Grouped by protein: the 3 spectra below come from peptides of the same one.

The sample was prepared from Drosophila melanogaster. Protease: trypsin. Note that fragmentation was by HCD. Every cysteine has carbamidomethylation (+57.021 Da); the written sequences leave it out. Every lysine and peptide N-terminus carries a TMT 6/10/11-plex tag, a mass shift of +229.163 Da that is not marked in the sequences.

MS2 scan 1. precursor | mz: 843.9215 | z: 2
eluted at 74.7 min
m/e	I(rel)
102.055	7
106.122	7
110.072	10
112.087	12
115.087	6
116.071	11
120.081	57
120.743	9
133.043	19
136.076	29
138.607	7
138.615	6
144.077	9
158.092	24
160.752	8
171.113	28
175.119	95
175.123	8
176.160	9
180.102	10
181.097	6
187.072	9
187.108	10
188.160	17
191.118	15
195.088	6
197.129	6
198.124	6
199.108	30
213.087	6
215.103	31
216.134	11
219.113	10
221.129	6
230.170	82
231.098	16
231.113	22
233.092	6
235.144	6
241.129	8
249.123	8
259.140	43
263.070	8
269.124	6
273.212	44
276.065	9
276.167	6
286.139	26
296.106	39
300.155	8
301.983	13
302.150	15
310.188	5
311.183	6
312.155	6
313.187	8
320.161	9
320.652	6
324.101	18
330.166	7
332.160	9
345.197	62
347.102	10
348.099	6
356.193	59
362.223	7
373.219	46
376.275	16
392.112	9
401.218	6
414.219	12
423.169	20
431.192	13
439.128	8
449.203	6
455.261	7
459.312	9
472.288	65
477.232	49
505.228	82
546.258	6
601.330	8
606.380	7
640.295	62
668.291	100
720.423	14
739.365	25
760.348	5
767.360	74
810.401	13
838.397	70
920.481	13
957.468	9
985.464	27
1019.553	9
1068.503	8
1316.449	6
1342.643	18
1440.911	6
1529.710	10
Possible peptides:
  DCYVAFTEVPTR: almost certain
Ions assigned: 102.055 (Imm-E); 112.087 (Imm-R-NH3); 120.081 (Imm-F); 133.043 (Imm-C(cam)); 136.076 (Imm-Y); 158.092 (y1-NH3); 171.113 (internal VA); 175.119 (y1); 181.097 (internal PT-H2O); 191.118 (internal AF-CO); 197.129 (internal VP); 199.108 (internal PT); 213.087 (internal TE-H2O); 219.113 (internal AF); 221.129 (internal FT-CO); 230.170 (tag ion); 231.098 (internal TE); 231.113 (internal FT-H2O); 249.123 (internal FT); 259.140 (y2-NH3); 276.167 (y2); 296.106 (internal CY-CO); 302.150 (internal AFT-H2O); 312.155 (internal TEV-H2O); 320.161 (internal AFT); 324.101 (internal CY); 330.166 (internal TEV); 345.197 (b1); 356.193 (y3-NH3); 373.219 (y3); 423.169 (internal CYV); 449.203 (internal AFTE); 455.261 (y4-NH3); 472.288 (y4); 477.232 (a2); 505.228 (b2); 601.330 (y5); 640.295 (a3); 668.291 (b3); 739.365 (a4); 767.360 (b4); 810.401 (a5); 838.397 (b5); 920.481 (y8); 957.468 (a6); 985.464 (b6); 1019.553 (y9); 1068.503 (b7-H2O); 1342.643 (y11)

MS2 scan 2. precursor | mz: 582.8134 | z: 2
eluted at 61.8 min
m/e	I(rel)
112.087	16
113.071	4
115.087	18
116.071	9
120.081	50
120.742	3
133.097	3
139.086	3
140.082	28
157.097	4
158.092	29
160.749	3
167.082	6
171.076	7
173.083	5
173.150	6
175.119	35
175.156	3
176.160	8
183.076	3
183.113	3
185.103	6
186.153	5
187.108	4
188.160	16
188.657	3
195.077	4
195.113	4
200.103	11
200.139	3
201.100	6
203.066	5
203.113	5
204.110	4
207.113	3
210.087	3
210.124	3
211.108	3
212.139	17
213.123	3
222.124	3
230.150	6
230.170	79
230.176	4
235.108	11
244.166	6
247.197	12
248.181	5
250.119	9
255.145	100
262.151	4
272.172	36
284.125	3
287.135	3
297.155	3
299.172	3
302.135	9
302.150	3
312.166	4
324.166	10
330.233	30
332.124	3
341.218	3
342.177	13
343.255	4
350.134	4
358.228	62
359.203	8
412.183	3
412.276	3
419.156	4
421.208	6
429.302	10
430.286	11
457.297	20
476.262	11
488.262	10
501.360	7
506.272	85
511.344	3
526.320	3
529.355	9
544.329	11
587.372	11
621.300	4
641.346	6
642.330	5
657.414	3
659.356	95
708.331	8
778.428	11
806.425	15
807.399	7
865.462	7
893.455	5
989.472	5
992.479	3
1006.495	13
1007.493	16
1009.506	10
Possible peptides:
  QVSDFSPR: almost certain
Ions assigned: 112.087 (Imm-R-NH3); 120.081 (Imm-F); 158.092 (y1-NH3); 175.119 (y1); 187.108 (internal VS); 203.066 (internal SD); 207.113 (internal FS-CO); 230.170 (tag ion); 235.108 (internal FS); 255.145 (y2-NH3); 272.172 (y2); 284.125 (internal VSD-H2O); 302.135 (internal VSD); 302.150 (y5-H2O^2); 330.233 (a1); 332.124 (internal SDF-H2O); 342.177 (y3-NH3); 350.134 (internal SDF); 358.228 (b1); 359.203 (y3); 429.302 (a2); 457.297 (b2); 488.262 (y4-H2O); 506.272 (y4); 526.320 (b3-H2O); 544.329 (b3); 621.300 (y5); 641.346 (b4-H2O); 642.330 (b4-NH3); 659.356 (b4); 708.331 (y6); 778.428 (a5); 806.425 (b5); 807.399 (y7); 865.462 (a6); 893.455 (b6)

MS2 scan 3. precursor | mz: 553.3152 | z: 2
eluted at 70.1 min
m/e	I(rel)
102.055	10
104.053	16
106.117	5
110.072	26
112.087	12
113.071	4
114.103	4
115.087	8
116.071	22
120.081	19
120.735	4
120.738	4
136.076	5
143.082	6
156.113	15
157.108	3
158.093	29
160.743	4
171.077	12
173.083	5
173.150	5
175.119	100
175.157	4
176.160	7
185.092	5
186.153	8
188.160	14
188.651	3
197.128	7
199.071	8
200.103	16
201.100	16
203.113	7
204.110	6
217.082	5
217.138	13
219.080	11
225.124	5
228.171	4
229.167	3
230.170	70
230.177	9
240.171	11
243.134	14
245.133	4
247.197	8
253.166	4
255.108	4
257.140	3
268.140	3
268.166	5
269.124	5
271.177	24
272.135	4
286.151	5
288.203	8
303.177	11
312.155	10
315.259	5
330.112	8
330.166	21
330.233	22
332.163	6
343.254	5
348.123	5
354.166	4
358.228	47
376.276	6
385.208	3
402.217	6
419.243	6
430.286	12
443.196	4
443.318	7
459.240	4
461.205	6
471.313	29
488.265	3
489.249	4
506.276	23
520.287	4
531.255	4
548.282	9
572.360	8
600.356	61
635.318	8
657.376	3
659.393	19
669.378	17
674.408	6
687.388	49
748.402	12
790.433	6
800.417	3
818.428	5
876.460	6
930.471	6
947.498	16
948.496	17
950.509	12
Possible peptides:
  QLESMIR: almost certain
Ions assigned: 102.055 (Imm-E); 104.053 (Imm-M); 112.087 (Imm-R-NH3); 157.108 (y1-H2O); 158.093 (y1-NH3); 175.119 (y1); 199.071 (internal ES-H2O); 217.082 (internal ES); 217.138 (internal MI-CO); 219.080 (internal SM); 225.124 (internal LE-H2O); 230.170 (tag ion); 243.134 (internal LE); 245.133 (internal MI); 271.177 (y2-NH3); 288.203 (y2); 312.155 (internal LES-H2O); 330.112 (internal ESM-H2O); 330.166 (internal LES); 330.233 (a1); 332.163 (internal SMI); 348.123 (internal ESM); 358.228 (b1); 402.217 (y3-NH3); 419.243 (y3); 443.318 (a2); 461.205 (internal LESM); 471.313 (b2); 488.265 (y4-H2O); 489.249 (y4-NH3); 506.276 (y4); 572.360 (a3); 600.356 (b3); 635.318 (y5); 659.393 (a4); 669.378 (b4-H2O); 687.388 (b4); 748.402 (y6); 790.433 (a5); 800.417 (b5-H2O); 818.428 (b5)

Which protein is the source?
DNA replication licensing factor Mcm6 (Mcm6, Q9V461).

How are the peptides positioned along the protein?
DCYVAFTEVPTR (103-114), QVSDFSPR (400-407), QLESMIR (612-618).

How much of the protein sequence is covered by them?
27 of 817 residues (3%).